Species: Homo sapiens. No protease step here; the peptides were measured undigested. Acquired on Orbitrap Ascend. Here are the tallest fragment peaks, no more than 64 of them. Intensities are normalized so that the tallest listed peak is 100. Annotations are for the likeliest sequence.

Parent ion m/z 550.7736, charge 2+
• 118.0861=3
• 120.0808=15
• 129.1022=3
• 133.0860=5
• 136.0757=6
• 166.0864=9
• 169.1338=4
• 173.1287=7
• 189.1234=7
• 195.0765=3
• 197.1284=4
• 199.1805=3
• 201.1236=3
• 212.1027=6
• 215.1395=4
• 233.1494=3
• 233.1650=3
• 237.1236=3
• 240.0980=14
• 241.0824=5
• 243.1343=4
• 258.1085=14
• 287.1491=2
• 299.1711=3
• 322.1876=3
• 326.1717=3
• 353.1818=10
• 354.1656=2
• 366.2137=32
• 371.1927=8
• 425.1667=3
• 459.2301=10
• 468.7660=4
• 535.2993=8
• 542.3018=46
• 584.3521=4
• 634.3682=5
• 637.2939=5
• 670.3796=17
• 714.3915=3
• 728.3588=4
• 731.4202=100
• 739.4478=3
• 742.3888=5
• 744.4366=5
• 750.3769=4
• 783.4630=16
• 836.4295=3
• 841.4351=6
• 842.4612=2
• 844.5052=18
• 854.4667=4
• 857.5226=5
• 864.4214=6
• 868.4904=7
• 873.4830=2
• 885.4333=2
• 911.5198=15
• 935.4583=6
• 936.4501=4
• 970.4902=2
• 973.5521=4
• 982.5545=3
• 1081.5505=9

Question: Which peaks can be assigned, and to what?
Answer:
120.0808	F immonium
258.1085	b3
240.0980	b3-H2O
459.2301	b9-H2O++
166.0864	y1
935.4583	b9
864.4214	b8
637.2939	b6
750.3769	b7
237.1236	y2
836.4295	a8

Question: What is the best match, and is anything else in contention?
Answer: {"GEAHLELNAF": "almost certain, 99%"}
Further peaks fit a co-eluting peptide: QEIPVNVRF [z=2] - y2 322.1876, b3 371.1927, y4 535.2993, y5 634.3682, y6 731.4202, y7 844.5052, y8 973.5521